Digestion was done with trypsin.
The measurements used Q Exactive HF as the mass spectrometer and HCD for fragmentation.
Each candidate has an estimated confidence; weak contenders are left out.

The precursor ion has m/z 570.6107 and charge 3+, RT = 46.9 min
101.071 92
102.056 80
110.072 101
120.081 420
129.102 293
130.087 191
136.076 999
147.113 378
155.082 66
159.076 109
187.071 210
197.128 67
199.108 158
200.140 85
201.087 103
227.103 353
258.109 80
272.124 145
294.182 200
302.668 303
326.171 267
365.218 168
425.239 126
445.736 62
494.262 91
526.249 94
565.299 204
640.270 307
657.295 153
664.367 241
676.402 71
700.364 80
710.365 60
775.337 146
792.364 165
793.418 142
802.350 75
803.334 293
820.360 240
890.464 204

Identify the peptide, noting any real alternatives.
QADREGYPEVAEAFK (very high)

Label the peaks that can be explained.
136.08 immonium Y | 120.08 immonium F | 147.11 y1 | 227.10 PE internal | 640.27 b6-NH3 | 129.10 y1-H2O | 803.33 b7-NH3 | 326.17 PEV internal | 664.37 y6 | 820.36 b7 | 187.07 AD internal | 565.30 y5 | 890.46 y8 | 294.18 y2 | 130.09 y1-NH3 | 365.22 y3 | 792.36 a7 | 199.11 PE-CO internal | 657.30 b6 | 272.12 AEA internal | 159.08 AD-CO internal | 201.09 AE internal | 526.25 PEVAE internal | 101.07 a1 | 494.26 y4 | 102.06 immonium E | 802.35 b7-H2O | 445.74 y8^2

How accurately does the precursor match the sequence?
The deviation from the calculated m/z of 570.6092 is +2.7 ppm.

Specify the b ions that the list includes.
b6 and b7.

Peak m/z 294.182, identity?
m/z 294.182 is y2: the last 2 residues (FK), charge 1+.

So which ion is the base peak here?
m/z 136.076 is due to immonium Y, that is, the immonium ion of tyrosine.